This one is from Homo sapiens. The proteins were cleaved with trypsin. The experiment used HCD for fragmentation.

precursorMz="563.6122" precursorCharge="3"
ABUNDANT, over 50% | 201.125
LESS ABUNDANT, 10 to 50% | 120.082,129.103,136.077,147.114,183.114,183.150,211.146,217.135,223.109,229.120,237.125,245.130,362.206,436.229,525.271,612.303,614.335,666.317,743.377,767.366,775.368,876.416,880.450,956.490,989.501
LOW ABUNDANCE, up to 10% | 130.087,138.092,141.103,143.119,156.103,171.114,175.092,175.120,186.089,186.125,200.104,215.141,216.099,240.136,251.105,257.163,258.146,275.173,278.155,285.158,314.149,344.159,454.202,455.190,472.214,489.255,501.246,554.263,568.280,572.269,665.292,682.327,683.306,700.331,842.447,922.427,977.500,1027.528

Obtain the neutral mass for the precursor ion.
1687.815 Da = 3 × (m/z − 1.00728).

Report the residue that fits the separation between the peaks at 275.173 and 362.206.
Difference 87.033, in line with serine (S) (residue mass 87.032).

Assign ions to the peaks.
129.10: y1-H2O
130.09: y1-NH3
136.08: immonium Y
138.09: y2 2+
143.12: LG-CO internal
147.11: y1
171.11: LG internal
186.09: NA internal
200.10: AQ internal
201.13: a2
215.14: IT internal
216.10: TN internal
223.11: YS-CO internal
229.12: b2
251.11: YS internal
257.16: y2-H2O
258.15: a3
275.17: y2
314.15: NAQ internal
344.16: GTNA internal
362.21: y3
525.27: y4
554.26: b6-H2O
572.27: b6
612.30: y5
682.33: b7-H2O
683.31: b7-NH3
700.33: b7
775.37: y6
876.42: y7
989.50: y8

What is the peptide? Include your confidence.
DLGTNAQITYSYSQK
Confidence in the match: 0.99

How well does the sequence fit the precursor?
The error is +5.6 ppm relative to the theoretical m/z of 563.6091.

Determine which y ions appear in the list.
y1, y2, y3, y4, y5, y6, y7 and y8.